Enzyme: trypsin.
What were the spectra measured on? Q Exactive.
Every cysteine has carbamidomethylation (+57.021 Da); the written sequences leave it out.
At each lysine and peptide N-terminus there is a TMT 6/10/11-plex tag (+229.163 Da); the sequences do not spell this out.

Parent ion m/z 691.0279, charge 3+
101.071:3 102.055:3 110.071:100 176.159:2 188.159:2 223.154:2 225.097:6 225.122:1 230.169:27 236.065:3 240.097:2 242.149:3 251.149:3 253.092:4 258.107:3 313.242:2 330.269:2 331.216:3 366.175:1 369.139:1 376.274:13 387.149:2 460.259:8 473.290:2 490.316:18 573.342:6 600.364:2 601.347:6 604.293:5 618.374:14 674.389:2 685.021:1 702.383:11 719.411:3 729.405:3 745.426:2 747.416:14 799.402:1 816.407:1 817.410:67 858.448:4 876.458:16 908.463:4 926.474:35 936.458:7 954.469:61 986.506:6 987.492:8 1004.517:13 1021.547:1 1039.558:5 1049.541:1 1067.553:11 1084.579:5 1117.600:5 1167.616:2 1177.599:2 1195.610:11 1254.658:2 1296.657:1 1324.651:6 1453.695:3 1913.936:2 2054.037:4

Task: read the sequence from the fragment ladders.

Given a precursor m/z of 691.0279 and a charge of 3+, the neutral mass equals 2070.062 Da.

Start at 19.018 (water plus a proton) and follow the y series from the C-terminus:
y1 376.274: +357.256 = K(+229.16)
y2 490.316: +114.042 = N
y3 618.374: +128.058 = Q
y4 747.416: +129.042 = E
y5 876.458: +129.042 = E
y6 1004.517: +128.059 = Q
y7 1117.600: +113.083 = L/I
y8 1254.658: +137.058 = H
From the last y ion to the whole peptide (MH+): 816.41 = a gap (residues unknown)

b series, N-terminal end first, starting from the mass of a proton (1.007):
b1 331.216: +330.209 = T with the terminal +229.16
b2 460.259: +129.043 = E
b3 573.342: +113.083 = L/I
b4 702.383: +129.041 = E
b5 817.410: +115.027 = D
b6 954.469: +137.059 = H
b7 1067.553: +113.084 = L/I
b8 1195.610: +128.057 = Q
b9 1324.651: +129.041 = E
b10 1453.695: +129.044 = E
The whole peptide (MH+ - H2O) lies 599.36 above the last b ion, matching a gap (residues unknown)

The peptide TELEDHLQEEQNK is the match, with a theoretical mass of 2070.064 Da. The mass differences alone cannot distinguish L from I.

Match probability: 0.99
Ion assignments:
m/z 110.071: imm H
m/z 817.410: b5
m/z 954.469: b6
m/z 926.474: a6
m/z 230.169: intact tag
m/z 490.316: y2
m/z 876.458: y5
m/z 747.416: y4
m/z 618.374: y3
m/z 376.274: y1
m/z 1004.517: y6
m/z 1067.553: b7
m/z 1195.610: b8
m/z 702.383: b4
m/z 987.492: y6-17
m/z 460.259: b2
m/z 936.458: b6-18
m/z 573.342: b3
m/z 225.097: DH-28 internal
m/z 1324.651: b9
m/z 601.347: y3-17
m/z 986.506: y6-18
m/z 1039.558: a7
m/z 1117.600: y7
m/z 253.092: DH internal
m/z 858.448: y5-18
m/z 242.149: LQ internal
m/z 258.107: QE internal
m/z 251.149: HL internal
m/z 1453.695: b10
m/z 101.071: imm Q
m/z 729.405: y4-18
m/z 102.055: imm E
m/z 331.216: b1
m/z 473.290: y2-17
m/z 223.154: HL-28 internal
m/z 240.097: QE-18 internal
m/z 1167.616: a8
m/z 600.364: y3-18
m/z 387.149: QEE internal
m/z 1177.599: b8-18
m/z 674.389: a4
m/z 1254.658: y8
m/z 366.175: DHL internal
m/z 799.402: b5-18
m/z 1296.657: a9
m/z 1049.541: b7-18
m/z 685.021: precursor-18^3
m/z 369.139: QEE-18 internal